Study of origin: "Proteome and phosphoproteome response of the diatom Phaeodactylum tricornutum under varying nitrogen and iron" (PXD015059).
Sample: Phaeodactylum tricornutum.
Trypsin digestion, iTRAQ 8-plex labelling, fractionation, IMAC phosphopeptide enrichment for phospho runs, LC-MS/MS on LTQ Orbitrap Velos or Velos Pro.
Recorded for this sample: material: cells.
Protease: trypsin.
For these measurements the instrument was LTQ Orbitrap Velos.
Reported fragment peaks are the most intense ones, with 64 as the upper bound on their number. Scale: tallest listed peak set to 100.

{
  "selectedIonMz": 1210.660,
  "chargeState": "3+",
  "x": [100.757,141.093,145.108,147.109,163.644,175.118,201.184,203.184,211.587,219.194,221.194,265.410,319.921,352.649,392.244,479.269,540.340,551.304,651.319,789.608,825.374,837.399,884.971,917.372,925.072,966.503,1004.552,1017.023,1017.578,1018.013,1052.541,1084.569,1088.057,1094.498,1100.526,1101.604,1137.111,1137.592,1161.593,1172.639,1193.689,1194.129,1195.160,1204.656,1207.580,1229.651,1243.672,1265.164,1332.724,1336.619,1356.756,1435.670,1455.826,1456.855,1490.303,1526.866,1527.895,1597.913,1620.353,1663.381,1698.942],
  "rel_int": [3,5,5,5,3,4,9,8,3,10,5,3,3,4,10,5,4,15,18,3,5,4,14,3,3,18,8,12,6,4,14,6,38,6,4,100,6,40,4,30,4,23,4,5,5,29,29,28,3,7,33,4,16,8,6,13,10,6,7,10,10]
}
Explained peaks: 175.118 -> y1 +R | 1004.552 -> y9 | 1101.604 -> y10 +P | 551.304 -> y10(2+) | 1172.639 -> y11 +A | 1243.672 -> y12 +A | 1356.756 -> y13 +L | 1455.826 -> y14 +V | 1526.866 -> y15 +A | 1597.913 -> y16 +A | 1698.942 -> y17 +T | 1490.303 -> y25(2+) | 392.244 -> b1 +[iTRAQ8plex]-S | 479.269 -> b2 +S | 651.319 -> b4 +GD | 837.399 -> b5 +W | 1094.498 -> b8 +EGA | 1207.580 -> b9 +L | 1336.619 -> b10 +E | 884.971 -> b11(2+) +K[iTRAQ8plex] | 966.503 -> b12(2+) +Y | 1017.023 -> b13(2+) +T | 1052.541 -> b14(2+) +A | 1088.057 -> b15(2+) +A | 1137.592 -> b16(2+) +V | 1194.129 -> b17(2+) +L | 1229.651 -> b18(2+) +A | 1265.164 -> b19(2+) +A | 1084.569 -> y10-NH3 | 1204.656 -> precursor-H2O(3+)
Match: [iTRAQ8plex]-SSGDWEGALEK[iTRAQ8plex]YTAAVLAAPPSALLYANR
Conf.: confident
Monoisotopic mass: 3628.9351 Da
Backbone bonds with an ion: 18 of 28
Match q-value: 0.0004
Protein: Uncharacterized protein (PTTT1_LOCUS416, A0A8J9SWS6)
Measured neutral mass: 3628.958 Da
Residues whose order the peaks leave open: G3-D4, E6-A8, P21-N28